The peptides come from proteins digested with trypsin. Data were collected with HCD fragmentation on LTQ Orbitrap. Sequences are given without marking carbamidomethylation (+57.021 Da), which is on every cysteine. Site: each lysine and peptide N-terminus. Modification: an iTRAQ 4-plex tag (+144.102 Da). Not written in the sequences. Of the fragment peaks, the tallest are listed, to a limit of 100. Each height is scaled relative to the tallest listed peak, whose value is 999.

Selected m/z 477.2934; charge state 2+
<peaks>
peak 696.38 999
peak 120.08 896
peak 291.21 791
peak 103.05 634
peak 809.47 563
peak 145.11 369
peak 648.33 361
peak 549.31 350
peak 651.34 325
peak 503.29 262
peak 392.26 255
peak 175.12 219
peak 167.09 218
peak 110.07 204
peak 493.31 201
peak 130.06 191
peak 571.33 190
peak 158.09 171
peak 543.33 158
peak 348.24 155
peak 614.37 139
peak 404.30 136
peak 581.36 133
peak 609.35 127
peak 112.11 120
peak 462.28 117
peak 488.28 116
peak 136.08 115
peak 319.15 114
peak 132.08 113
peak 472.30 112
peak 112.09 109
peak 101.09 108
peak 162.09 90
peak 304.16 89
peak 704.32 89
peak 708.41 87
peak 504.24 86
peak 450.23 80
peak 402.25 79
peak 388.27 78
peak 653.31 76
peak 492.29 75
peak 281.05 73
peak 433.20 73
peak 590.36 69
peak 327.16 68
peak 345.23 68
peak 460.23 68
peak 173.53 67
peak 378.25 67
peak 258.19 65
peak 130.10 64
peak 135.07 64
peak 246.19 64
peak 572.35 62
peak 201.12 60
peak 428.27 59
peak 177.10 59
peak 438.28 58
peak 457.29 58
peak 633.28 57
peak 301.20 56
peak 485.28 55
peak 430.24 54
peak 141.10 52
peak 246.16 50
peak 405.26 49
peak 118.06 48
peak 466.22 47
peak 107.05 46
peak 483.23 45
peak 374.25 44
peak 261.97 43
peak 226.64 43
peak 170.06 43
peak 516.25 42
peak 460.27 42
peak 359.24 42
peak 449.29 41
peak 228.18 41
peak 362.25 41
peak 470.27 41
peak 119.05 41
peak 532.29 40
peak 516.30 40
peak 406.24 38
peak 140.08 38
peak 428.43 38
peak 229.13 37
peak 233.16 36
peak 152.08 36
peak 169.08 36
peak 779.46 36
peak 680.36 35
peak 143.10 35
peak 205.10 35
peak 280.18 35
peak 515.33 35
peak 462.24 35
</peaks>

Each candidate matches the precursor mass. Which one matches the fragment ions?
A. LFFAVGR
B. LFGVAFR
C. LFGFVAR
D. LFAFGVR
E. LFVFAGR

Answer: C (LFGFVAR). For the b and y ions, the match counts are 7 for A, 8 for B, 12 for C, 6 for D and 6 for E.

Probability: 90%
Identified fragments: 175.12 = y1, 246.16 = y2, 345.23 = y3, 492.29 = y4, 549.31 = y5, 696.38 = y6, 258.19 = b1, 405.26 = b2, 462.28 = b3, 609.35 = b4, 708.41 = b5, 779.46 = b6, 158.09 = y1-NH3, 229.13 = y2-NH3, 532.29 = y5-NH3, 581.36 = a4, 112.09 = immonium R-NH3, 120.08 = immonium F, 145.11 = cleaved tag